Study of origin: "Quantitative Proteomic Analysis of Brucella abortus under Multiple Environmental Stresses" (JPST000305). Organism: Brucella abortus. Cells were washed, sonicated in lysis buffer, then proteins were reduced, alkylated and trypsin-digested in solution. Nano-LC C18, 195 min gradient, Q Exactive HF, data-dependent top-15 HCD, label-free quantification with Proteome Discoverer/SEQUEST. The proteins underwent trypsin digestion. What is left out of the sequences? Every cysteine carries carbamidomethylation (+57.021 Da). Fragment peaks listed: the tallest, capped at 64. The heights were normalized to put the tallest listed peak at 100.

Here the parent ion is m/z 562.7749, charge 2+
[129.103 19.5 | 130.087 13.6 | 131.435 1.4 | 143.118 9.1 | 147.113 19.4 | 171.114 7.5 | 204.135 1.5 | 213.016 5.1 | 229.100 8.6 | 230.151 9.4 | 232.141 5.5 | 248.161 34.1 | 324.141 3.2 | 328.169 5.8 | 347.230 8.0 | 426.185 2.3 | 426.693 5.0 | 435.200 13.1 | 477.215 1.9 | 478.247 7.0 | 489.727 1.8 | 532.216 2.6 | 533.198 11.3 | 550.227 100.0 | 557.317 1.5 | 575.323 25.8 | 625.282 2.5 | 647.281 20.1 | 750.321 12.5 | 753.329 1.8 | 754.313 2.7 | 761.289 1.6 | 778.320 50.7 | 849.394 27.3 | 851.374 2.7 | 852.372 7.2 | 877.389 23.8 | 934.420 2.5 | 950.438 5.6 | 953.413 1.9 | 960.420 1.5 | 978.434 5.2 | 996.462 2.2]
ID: RYDDPMVTK (99%)
Modified residues: none | Molecular formula: C48H77N13O16S | Theoretical neutral mass: 1123.5332 Da | Precursor mass error: +1.8 ppm | Matched intensity: 86% | Bonds covered: 6 of 8 | Protein match: Chaperone protein DnaK (dnaK, Q57AD7) | Residues the ladder does not order: R1-D3
Fragment matches: 129.103 -> y1-H2O; 130.087 -> y1-NH3; 147.113 -> y1; 229.100 -> internal PM; 230.151 -> y2-H2O; 248.161 -> y2; 324.141 -> b5++; 328.169 -> internal PMV; 347.230 -> y3; 435.200 -> b3; 489.727 -> b8++; 532.216 -> b4-H2O; 533.198 -> b4-NH3; 550.227 -> b4; 557.317 -> y5-H2O; 575.323 -> y5; 647.281 -> b5; 750.321 -> a6; 761.289 -> b6-NH3; 778.320 -> b6; 849.394 -> a7; 877.389 -> b7; 950.438 -> y8-H2O; 960.420 -> b8-H2O; 978.434 -> b8